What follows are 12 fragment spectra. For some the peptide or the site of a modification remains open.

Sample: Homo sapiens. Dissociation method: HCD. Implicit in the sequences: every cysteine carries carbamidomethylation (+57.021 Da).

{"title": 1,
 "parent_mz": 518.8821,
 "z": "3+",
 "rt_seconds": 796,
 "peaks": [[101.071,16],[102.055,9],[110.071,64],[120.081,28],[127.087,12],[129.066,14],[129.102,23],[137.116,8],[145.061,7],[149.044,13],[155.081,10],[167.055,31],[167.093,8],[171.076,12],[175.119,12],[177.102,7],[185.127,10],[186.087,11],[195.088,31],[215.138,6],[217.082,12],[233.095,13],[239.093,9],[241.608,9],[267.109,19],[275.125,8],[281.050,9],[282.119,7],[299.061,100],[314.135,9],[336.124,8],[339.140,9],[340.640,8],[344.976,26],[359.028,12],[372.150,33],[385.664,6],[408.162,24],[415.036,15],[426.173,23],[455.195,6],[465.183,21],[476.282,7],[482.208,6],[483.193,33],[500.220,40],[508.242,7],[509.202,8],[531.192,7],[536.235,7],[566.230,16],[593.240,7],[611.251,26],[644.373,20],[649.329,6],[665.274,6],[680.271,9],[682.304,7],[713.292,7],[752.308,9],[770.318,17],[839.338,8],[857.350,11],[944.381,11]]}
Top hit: HGSGSGQSSGFGHHES [99%]
Modifications: none; Elemental formula: C62H87N23O25; Theoretical neutral mass: 1553.6243 Da; Species: Homo sapiens; Order not fixed by the main ion series: H1-G2, G12-H13, H14-S16
Fragment assignments:
H immonium 110.071
b6 483.193
y3 372.150
b2 195.088
F immonium 120.081
b7 611.251
b5-H2O 408.162
b5 426.173
b6-H2O 465.183
int. HE 267.109
y7 770.318
y5 566.230
Q immonium 101.071
b6-H2O++ 233.095
y2-H2O 217.082
y8 857.350
int. GQ 186.087
y9 944.381
y7-H2O 752.308
b4 339.140
E immonium 102.055
b8-H2O 680.271
int. HH 275.125
b8-H2O++ 340.640
y8-H2O 839.338
a2 167.093
int. GS 145.061
b7-H2O 593.240
y6 713.292
b3 282.119
a6 455.195
y7++ 385.664

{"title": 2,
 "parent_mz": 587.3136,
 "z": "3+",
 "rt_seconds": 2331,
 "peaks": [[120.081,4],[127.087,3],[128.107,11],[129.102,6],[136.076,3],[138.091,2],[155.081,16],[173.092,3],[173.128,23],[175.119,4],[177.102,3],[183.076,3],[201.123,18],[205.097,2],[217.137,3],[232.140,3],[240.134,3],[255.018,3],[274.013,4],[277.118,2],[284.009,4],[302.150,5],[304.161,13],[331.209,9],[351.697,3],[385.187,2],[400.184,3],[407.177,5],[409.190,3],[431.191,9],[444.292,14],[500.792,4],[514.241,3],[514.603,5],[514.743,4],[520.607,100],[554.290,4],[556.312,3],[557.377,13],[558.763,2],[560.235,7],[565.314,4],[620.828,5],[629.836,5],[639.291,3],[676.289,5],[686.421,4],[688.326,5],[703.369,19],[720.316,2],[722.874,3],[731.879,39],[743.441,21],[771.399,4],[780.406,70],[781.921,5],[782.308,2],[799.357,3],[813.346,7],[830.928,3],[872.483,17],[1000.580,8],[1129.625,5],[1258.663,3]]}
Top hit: VTPGFEEKEGELLVRG [99%]
Modifications: none; Elemental formula: C78H126N20O26; Theoretical neutral mass: 1758.9152 Da; Species: Homo sapiens; Order not fixed by the main ion series: R15-G16
Fragment assignments:
y14+++ 520.607
y14++ 780.406
y13++ 731.879
a2 173.128
y7 743.441
y12++ 703.369
b2 201.123
y8 872.483
int. PG 155.081
y4 444.292
y5 557.377
y3 331.209
int. PGFE 431.191
y9 1000.580
int. PGFEE 560.235
y11-H2O++ 620.828
y10 1129.625
y11++ 629.836
int. PGF 302.150
int. PGFEEK 688.326
y15+++ 554.290
y10++ 565.314
y6 686.421
y14-H2O++ 771.399
F immonium 120.081
y9++ 500.792
y11 1258.663
y15++ 830.928
y13-H2O++ 722.874
int. PG-CO 127.087
y2 232.140
y10-H2O++ 556.312
int. GF-CO 177.102
int. GF 205.097
int. FE 277.118

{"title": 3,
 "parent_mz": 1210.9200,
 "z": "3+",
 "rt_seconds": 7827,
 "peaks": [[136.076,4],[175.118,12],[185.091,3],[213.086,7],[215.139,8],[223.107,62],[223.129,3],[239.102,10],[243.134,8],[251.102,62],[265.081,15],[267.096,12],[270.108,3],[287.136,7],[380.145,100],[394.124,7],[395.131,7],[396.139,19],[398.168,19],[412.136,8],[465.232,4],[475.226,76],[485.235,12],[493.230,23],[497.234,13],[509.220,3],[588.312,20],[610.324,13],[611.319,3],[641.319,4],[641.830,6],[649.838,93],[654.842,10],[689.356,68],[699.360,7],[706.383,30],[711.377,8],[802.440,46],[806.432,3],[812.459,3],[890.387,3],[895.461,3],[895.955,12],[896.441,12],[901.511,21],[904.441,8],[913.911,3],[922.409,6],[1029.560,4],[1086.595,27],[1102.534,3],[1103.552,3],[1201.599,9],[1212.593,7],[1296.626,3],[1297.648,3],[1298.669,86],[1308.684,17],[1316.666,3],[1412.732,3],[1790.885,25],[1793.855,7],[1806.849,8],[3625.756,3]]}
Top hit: DFEQEMATVASSSSLEKSYELPDGQVITIGNER [90%]
Modifications: none; Elemental formula: C154H244N40O59S; Theoretical neutral mass: 3629.7043 Da; Species: Homo sapiens; Order not fixed by the main ion series: D1-K17, S18-E20, G30-E32
Fragment assignments:
int. SYE 380.145
y12++ 649.838
y12 1298.669
y4 475.226
y6 689.356
int. SY-CO 223.107
int. SY 251.102
y7 802.440
y13++ 706.383
y10 1086.595
y16 1790.885
int. SYEL 493.230
y8 901.511
y5 588.312
int. PDGQ 398.168
int. PDGQV 497.234
y16++ 895.955
y1 175.118
y11 1201.599
int. IT 215.139
int. LE 243.134
int. PD 213.086
y2-NH3 287.136
Y immonium 136.076
y12-NH3++ 641.319
y9 1029.560
int. PDG 270.108
int. PD-CO 185.091

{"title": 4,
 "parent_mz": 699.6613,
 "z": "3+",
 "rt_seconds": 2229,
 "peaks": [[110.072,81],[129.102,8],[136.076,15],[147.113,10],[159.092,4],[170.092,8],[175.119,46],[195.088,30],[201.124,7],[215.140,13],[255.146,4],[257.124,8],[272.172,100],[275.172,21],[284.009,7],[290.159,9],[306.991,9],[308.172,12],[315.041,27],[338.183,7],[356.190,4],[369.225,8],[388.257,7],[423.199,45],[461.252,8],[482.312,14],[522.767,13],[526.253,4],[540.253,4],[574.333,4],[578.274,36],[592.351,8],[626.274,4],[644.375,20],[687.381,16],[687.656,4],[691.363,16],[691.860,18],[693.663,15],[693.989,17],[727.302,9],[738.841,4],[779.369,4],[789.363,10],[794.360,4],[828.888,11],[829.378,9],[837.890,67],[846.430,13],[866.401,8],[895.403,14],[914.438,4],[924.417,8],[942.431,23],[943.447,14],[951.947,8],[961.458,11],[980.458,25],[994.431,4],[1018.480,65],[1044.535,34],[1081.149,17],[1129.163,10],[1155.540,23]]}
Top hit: HGIDPTGTYHGDSDLQLDR [99%]
Modifications: none; Elemental formula: C88H133N27O33; Theoretical neutral mass: 2095.9559 Da; Species: Homo sapiens; Order not fixed by the main ion series: G7-T8, S13-D14, L15-D18
Fragment assignments:
H immonium 110.072
y15++ 837.890
y9 1018.480
y1 175.119
b4 423.199
y10++ 578.274
b2 195.088
y18++ 980.458
b9 942.431
y10 1155.540
y5 644.375
prec-NH3+++ 693.989
Y immonium 136.076
y8-H2O 943.447
y16++ 895.403
y7 846.430
b3 308.172
y8 961.458
y15-H2O++ 828.888
y14++ 789.363
b3-H2O 290.159
b14++ 727.302
y15-NH3++ 829.378
b9-H2O 924.417
y17++ 951.947
b8 779.369
a9 914.438
b10++ 540.253
b12++ 626.274
y13++ 738.841

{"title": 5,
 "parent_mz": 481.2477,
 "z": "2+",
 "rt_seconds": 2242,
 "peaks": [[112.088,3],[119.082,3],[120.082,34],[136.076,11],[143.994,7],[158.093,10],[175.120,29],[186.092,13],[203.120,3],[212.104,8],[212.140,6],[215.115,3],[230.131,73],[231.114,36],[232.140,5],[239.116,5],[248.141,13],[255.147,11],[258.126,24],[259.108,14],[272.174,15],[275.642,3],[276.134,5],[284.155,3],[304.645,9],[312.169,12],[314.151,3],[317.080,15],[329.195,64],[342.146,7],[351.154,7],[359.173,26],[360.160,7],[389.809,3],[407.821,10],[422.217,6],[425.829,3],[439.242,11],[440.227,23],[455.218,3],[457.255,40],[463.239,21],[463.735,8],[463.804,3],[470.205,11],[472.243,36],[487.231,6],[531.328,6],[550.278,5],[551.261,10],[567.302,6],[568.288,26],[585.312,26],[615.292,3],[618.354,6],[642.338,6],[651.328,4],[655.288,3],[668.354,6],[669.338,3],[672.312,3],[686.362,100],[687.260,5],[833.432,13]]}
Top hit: QFTQQGPR [99%]
Modifications: none; Elemental formula: C41H64N14O13; Theoretical neutral mass: 960.4777 Da; Species: Homo sapiens; Order not fixed by the main ion series: none
Fragment assignments:
y6 686.362
y3 329.195
y4 457.255
prec-H2O++ 472.243
F immonium 120.082
y1 175.120
y5-NH3 568.288
y5 585.312
b3-H2O 359.173
b2-H2O 258.126
y4-NH3 440.227
y2 272.174
b2-NH3 259.108
a2 248.141
y7 833.432
y3-NH3 312.169
y2-NH3 255.147
y4-H2O 439.242
y1-NH3 158.093
b3-NH3 360.160
y6-H2O 668.354
b4-H2O 487.231
b2 276.134
b6-H2O 672.312
y6-NH3 669.338
R-NH3 immonium 112.088
b5-H2O 615.292

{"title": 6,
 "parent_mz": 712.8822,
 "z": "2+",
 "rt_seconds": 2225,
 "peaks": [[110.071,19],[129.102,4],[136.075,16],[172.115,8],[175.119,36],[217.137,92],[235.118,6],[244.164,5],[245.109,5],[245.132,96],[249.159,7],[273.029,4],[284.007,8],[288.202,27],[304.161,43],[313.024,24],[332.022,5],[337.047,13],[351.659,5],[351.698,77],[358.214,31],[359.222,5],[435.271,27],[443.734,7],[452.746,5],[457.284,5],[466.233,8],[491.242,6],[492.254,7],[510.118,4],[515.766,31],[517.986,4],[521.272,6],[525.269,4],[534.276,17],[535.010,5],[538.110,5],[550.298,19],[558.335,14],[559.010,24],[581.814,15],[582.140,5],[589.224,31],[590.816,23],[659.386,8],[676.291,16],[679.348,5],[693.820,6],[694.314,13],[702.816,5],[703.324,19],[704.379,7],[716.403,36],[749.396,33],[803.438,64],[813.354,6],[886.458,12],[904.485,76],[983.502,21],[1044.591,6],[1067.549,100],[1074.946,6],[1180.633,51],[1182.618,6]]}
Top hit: MIIYTSGTTGRPK [99%]
Modifications: none; Elemental formula: C62H105N17O19S; Theoretical neutral mass: 1423.7493 Da; Species: Homo sapiens; Order not fixed by the main ion series: M1-I2, G10-R11, P12-K13
Fragment assignments:
y10 1067.549
b2 245.132
a2 217.137
y9 904.485
y8 803.438
y11 1180.633
y7 716.403
b3 358.214
y11++ 590.816
y10++ 534.276
Y immonium 136.075
y11-H2O++ 581.814
y5 558.335
y9-H2O 886.458
y6 659.386
y9-H2O++ 443.734
prec-NH3++ 704.379
b4 521.272
y4 457.284
y2 244.164
y9++ 452.746
y10-H2O++ 525.269
y1-H2O 129.102

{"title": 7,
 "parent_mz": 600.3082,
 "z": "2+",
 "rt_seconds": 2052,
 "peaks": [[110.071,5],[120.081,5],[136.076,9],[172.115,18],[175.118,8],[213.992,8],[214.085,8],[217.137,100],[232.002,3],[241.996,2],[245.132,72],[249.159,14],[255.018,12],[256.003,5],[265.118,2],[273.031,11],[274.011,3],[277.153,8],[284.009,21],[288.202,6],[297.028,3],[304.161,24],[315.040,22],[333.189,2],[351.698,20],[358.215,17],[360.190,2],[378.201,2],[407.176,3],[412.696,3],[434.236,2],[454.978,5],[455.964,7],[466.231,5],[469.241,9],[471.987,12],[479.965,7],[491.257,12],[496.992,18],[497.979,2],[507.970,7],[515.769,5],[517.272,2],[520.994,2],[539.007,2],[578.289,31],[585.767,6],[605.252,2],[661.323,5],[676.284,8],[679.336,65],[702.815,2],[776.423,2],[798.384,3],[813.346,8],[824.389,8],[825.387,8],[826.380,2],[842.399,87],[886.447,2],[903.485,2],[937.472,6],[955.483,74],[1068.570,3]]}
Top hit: MIIYTSGTTGR [99%]
Modifications: none; Elemental formula: C51H86N14O17S; Theoretical neutral mass: 1198.6016 Da; Species: Homo sapiens; Order not fixed by the main ion series: T9-G10
Fragment assignments:
a2 217.137
y8 842.399
y9 955.483
b2 245.132
y7 679.336
y6 578.289
b3 358.215
int. IY-CO 249.159
y5 491.257
Y immonium 136.076
y9-H2O++ 469.241
y1 175.118
y8-H2O iso1 825.387
int. IY 277.153
y8-H2O 824.389
y9-H2O 937.472
y7-H2O 661.323
y10 1068.570
y8-H2O++ 412.696
int. IYT 378.201
y4 434.236
y3 333.189
int. IYT-H2O 360.190
int. YT 265.118

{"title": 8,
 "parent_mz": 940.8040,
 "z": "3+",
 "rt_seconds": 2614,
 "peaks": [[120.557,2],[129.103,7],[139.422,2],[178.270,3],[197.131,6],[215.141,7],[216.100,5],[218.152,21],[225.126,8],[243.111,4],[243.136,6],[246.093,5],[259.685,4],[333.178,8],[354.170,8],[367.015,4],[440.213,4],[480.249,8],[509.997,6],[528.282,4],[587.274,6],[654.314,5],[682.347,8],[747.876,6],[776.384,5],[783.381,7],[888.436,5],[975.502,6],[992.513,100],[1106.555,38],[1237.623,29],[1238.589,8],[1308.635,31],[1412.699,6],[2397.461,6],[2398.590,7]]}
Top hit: DTERLIGDAAKN(+0.98)QVAMNPTNTVFDAK [40%]; alternatively DTERLIGDAAKNQ(+0.98)VAMNPTNTVFDAK [15%]
The site of the modification is ambiguous.
Fragment assignments (top candidate):
y9 992.513
y10 1106.555
y12 1308.635
y2 218.152
y4 480.249
y3 333.178
y1-H2O 129.103
int. MN 246.093
int. TN 216.100

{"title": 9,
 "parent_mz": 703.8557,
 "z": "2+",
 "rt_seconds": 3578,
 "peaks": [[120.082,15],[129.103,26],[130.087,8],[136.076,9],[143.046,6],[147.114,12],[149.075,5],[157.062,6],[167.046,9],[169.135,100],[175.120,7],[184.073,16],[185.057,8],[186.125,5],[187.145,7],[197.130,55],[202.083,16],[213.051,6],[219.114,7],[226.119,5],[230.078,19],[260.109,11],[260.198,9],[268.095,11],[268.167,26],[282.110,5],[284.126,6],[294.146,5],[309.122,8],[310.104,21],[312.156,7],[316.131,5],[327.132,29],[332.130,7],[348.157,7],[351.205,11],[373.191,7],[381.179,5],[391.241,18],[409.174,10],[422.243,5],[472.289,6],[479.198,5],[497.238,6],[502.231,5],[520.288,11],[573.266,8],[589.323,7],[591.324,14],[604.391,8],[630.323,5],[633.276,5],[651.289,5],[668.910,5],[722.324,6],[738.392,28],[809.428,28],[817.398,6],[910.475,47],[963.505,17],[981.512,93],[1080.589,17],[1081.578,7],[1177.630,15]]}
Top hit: NDPVATAFAEMLK [99%]
Modifications: none; Elemental formula: C62H99N15O20S; Theoretical neutral mass: 1405.6912 Da; Species: Homo sapiens; Order not fixed by the main ion series: N1-D2
Fragment assignments:
int. PV-CO 169.135
y9 981.512
int. PV 197.130
y8 910.475
b3 327.132
y6 738.392
y7 809.428
y1-H2O 129.103
int. PVA 268.167
b3-NH3 310.104
b2 230.078
y3 391.241
y9-H2O 963.505
y10 1080.589
a2 202.083
y11 1177.630
F immonium 120.082
y5 591.324
y1 147.114
y4 520.288
b4-NH3 409.174
y2 260.198
y1-NH3 130.087
b3-H2O 309.122
y11++ 589.323
int. FAE 348.157
int. DPV 312.156
int. AEM 332.130
int. AF 219.114
b5 497.238
b2-NH3 213.051
int. FAEM 479.198

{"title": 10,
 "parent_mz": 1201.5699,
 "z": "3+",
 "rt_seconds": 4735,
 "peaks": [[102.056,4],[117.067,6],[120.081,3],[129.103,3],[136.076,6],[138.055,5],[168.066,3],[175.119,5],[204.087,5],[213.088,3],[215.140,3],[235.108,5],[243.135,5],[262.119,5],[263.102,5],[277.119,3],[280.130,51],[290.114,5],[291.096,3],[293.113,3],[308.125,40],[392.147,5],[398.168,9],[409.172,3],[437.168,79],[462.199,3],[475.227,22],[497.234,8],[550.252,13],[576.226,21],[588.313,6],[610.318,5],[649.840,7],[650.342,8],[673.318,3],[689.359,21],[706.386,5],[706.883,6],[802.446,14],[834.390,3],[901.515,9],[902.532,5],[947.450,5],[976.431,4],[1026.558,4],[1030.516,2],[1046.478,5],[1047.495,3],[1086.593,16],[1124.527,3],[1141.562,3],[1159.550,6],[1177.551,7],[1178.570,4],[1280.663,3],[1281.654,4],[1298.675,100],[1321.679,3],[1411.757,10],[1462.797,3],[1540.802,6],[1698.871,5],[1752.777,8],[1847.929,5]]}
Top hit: DFEQEMATAASSSSLEKSYELPDGQVITIGNER [90%]
Modifications: none; Elemental formula: C152H240N40O59S; Theoretical neutral mass: 3601.6730 Da; Order not fixed by the main ion series: D1-F2, Q4-Y19, P22-D23, G24-Q25, G30-E32
Fragment assignments:
y12 1298.675
y4 475.227
y6 689.359
y10 1086.593
y7 802.446
y13 1411.757
int. PDGQ 398.168
y8 901.515
y12++ iso1 650.342
int. PDGQV 497.234
y12++ 649.840
Y immonium 136.076
y14 1540.802
y5 588.313
y13++ iso1 706.883
a2 235.108
b3 392.147
y1 175.119
int. PDGQVI 610.318
b2 263.102
y13++ 706.386
E immonium 102.056
y12-NH3 1281.654
F immonium 120.081
y12-H2O 1280.663

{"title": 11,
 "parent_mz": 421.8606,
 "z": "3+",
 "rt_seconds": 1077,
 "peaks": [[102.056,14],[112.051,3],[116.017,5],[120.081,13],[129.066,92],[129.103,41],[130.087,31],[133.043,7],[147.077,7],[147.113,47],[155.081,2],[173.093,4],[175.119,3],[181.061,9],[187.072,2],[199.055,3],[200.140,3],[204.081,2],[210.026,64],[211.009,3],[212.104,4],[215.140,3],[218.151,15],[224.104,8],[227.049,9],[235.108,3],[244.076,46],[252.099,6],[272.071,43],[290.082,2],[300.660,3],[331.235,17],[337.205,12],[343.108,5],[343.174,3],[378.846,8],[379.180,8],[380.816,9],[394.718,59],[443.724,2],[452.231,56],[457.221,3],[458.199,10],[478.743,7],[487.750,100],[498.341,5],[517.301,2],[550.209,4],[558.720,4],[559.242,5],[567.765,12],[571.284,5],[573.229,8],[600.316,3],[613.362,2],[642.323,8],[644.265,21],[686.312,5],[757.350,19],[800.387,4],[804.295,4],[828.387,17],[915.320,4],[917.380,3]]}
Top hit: ECADDRADLAK [99%]
Modifications: only the fixed ones; Elemental formula: C49H82N16O21S; Theoretical neutral mass: 1262.5561 Da; Species: Homo sapiens; Order not fixed by the main ion series: A7-D8
Fragment assignments:
y9++ 487.750
y7++ 394.718
y8++ 452.231
y1 147.113
b2-H2O 272.071
y1-H2O 129.103
y1-NH3 130.087
y3 331.235
y2 218.151
a1 102.056
y10++ 567.765
y6++ 337.205
int. ADDR 458.199
y10+++ iso1 379.180
y10+++ 378.846
C(cam) immonium 133.043
y9-H2O++ 478.743
b3-H2O 343.108
b8-H2O 915.320
y2-H2O 200.140
int. DRA 343.174
b2 290.082
y5 517.301
int. AD 187.072

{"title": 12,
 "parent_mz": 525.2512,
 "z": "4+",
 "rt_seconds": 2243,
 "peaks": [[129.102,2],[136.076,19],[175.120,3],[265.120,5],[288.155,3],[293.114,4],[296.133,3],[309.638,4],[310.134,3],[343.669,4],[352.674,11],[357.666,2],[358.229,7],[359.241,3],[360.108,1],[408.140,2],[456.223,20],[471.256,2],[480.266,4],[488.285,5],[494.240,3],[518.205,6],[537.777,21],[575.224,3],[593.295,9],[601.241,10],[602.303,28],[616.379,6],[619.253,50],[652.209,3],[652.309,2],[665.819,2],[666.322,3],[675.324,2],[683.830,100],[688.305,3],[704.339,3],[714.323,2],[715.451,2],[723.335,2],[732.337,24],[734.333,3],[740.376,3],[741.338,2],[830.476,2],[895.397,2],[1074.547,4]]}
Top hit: MRDDTIYEDEDVKEAIR [99%]
Modifications: none; Elemental formula: C87H140N24O34S; Theoretical neutral mass: 2096.9684 Da; Species: Homo sapiens; Order not fixed by the main ion series: M1-D4, A15-I16
Fragment assignments:
y11++ 683.830
b5 619.253
y10++ 602.303
b6 732.337
y9++ 537.777
y11+++ 456.223
Y immonium 136.076
b5-H2O 601.241
y10-H2O++ 593.295
y6++ 358.229
y5 616.379
b4 518.205
int. YE-CO 265.120
y4 488.285
y8++ 480.266
int. YE 293.114
y9 1074.547
a6 704.339
b5++ 310.134
y3 359.241
y1 175.120
y12++ 740.376
b6-H2O++ 357.666
y7 830.476
y6 715.451
b7 895.397
y4-NH3 471.256
y11-NH3++ 675.324
int. YED 408.140
b6-H2O 714.323
int. DED 360.108